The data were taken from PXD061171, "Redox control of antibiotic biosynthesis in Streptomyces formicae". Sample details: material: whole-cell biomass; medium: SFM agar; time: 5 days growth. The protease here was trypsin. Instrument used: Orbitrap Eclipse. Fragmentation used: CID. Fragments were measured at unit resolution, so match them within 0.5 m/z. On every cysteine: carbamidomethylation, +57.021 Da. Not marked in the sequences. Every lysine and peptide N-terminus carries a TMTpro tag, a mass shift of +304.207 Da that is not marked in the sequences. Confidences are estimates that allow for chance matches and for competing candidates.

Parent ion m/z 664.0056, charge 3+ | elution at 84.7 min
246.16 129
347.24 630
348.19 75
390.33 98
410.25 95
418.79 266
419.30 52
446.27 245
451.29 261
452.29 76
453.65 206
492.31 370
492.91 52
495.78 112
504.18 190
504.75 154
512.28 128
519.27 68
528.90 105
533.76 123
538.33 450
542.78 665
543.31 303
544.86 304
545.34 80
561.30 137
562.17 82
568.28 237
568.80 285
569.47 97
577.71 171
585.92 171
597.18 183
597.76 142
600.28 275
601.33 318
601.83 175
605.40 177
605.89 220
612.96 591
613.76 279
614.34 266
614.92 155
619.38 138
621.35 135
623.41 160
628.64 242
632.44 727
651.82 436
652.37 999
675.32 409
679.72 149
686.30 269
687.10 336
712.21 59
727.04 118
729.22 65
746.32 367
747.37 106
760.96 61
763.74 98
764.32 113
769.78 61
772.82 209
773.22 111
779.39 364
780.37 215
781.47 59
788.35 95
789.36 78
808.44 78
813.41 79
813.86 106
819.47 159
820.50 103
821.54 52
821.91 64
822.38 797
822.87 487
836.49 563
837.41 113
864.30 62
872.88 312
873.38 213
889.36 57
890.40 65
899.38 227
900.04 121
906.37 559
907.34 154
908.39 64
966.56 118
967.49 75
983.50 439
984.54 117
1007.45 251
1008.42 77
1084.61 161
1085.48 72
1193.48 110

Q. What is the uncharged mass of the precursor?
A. 1988.995 Da, obtained as 3 × (m/z − 1.00728).

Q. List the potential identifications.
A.
  DVIFGFTCANDVTAR (0.99)

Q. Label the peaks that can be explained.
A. 246.16 is y2 | 347.24 is y3 | 446.27 is y4 | 453.65 is y8 2+ | 504.18 is y9 2+ | 519.27 is b2 | 533.76 is b7-H2O 2+ | 542.78 is b7 2+ | 561.30 is y5 | 577.71 is y10 2+ | 632.44 is b3 | 675.32 is y6 | 679.72 is y12 2+ | 746.32 is y7 | 747.37 is y7 M+1 | 772.82 is b11 2+ | 779.39 is b4 | 780.37 is b4 M+1 | 808.44 is a5 | 813.41 is b12-H2O 2+ | 822.38 is b12 2+ | 836.49 is b5 | 837.41 is b5 M+1 | 872.88 is b13 2+ | 889.36 is y8-NH3 | 899.38 is b14-H2O 2+ | 906.37 is y8 | 907.34 is y8 M+1 | 983.50 is b6 | 984.54 is b6 M+1 | 1007.45 is y9 | 1008.42 is y9 M+1 | 1084.61 is b7 | 1085.48 is b7 M+1

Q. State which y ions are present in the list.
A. y2, y3, y4, y5, y6, y7, y8, y9, y10 and y12.

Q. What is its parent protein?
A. 5-carboxymethyl-2-hydroxymuconate delta-isomerase (KY5_5724, A0A291QGK8), residues 134 to 148.

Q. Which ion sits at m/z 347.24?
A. The peak at m/z 347.24 is the ion y3, which here means the last 3 residues (TAR), charge 1+.

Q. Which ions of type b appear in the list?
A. b2, b3, b4, b5, b6, b7, b11, b12 and b13.